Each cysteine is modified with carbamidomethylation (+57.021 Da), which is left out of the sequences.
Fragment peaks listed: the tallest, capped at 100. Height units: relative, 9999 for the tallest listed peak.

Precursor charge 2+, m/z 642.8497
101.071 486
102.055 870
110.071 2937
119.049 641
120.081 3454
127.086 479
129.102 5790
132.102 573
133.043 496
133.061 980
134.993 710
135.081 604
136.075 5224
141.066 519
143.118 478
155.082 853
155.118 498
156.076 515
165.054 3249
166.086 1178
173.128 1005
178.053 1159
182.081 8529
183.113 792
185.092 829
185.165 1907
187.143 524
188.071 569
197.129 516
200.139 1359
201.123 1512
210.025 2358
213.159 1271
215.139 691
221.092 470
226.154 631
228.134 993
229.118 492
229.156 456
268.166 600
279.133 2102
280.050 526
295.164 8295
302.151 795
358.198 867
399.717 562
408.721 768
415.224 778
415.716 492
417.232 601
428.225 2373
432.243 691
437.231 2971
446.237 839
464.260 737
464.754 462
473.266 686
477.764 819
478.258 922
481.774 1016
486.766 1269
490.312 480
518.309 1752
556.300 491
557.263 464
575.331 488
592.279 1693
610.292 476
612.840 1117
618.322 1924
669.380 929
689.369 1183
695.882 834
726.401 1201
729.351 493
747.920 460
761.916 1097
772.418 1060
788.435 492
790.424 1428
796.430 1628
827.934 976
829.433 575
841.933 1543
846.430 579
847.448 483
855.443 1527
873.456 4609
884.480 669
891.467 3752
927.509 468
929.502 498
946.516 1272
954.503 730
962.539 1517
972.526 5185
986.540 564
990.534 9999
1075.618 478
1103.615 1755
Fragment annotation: {"y1": 182.081, "y2": 295.164, "b2": 155.082, "b3": 268.166, "b5": 518.309, "b6": 575.331, "b7": 689.369, "b8": 790.424, "b9": 891.467, "b9^2": 446.237, "b10": 990.534, "b11": 1103.615, "b8-18": 772.418, "b9-18": 873.456, "b9-18^2": 437.231, "b10-18": 972.526, "b10-18^2": 486.766, "a2": 127.086, "a5": 490.312, "a10": 962.539, "a11": 1075.618, "TV-28 internal": 173.128, "TV-18 internal": 183.113, "VL-28 internal": 185.165, "TV internal": 201.123, "VL internal": 213.159, "imm H": 110.071, "imm Y": 136.075}
ID: GPLLHGNTTVLY
Reliability: 0.99
Also possible: none found
Formula: C59H93N15O17
Precursor error: -2.0 ppm
Protein's organism: Homo sapiens
Order taken from the database: G1-P2, L4-H5

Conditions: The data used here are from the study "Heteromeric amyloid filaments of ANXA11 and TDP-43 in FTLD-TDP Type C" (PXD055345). The sample is from Homo sapiens. Sample conditions: material: prefrontal cortex, sarkosyl-insoluble filament extract; clinical group: FTLD-TDP type C; extract: sarkosyl-insoluble, chymotrypsin digest; fraction: 4. Digest: chymotrypsin. Setup: Q Exactive Plus, HCD.